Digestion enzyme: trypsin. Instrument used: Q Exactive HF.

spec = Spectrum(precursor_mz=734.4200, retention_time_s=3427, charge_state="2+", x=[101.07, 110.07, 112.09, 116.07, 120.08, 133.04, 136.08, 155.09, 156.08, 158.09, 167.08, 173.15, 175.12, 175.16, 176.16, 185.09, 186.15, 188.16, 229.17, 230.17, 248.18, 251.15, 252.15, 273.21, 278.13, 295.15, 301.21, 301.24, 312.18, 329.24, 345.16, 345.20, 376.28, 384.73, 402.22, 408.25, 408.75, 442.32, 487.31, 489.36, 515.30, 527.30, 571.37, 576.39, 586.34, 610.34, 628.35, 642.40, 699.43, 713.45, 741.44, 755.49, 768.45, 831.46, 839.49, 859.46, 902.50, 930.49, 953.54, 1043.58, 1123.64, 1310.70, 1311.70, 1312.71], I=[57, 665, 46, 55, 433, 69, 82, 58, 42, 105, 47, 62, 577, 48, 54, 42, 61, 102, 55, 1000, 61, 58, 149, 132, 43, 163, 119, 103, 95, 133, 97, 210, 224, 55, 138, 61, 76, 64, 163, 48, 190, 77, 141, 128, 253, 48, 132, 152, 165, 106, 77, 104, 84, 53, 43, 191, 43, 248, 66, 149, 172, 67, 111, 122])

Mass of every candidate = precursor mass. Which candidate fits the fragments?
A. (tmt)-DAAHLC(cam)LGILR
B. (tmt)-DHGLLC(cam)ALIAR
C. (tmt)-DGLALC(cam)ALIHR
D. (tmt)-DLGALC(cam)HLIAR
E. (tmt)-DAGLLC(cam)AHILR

Option: C; peptide: (tmt)-DGLALC(cam)ALIHR.

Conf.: firm, 99%
Fragment annotation: 175.12 y1, 312.18 y2, 953.54 y8, 1123.64 y10, 345.20 b1, 402.22 b2, 515.30 b3, 586.34 b4, 699.43 b5, 859.46 b6, 930.49 b7, 1043.58 b8, 158.09 y1-NH3, 295.15 y2-NH3, 487.31 a3, 831.46 a6, 902.50 a7, 251.15 internal-IH, 345.16 internal-ALC(cam), 110.07 imm H, 112.09 imm R-NH3, 133.04 imm C(cam), 230.17 intact tag
Another precursor seems to contribute: (tmt)-VLEALHSIK(tmt) (2+), giving 376.28 y1, 442.32 b2, 489.36 y2, 571.37 b3, 576.39 y3, 642.40 b4, 713.45 y4, 755.49 b5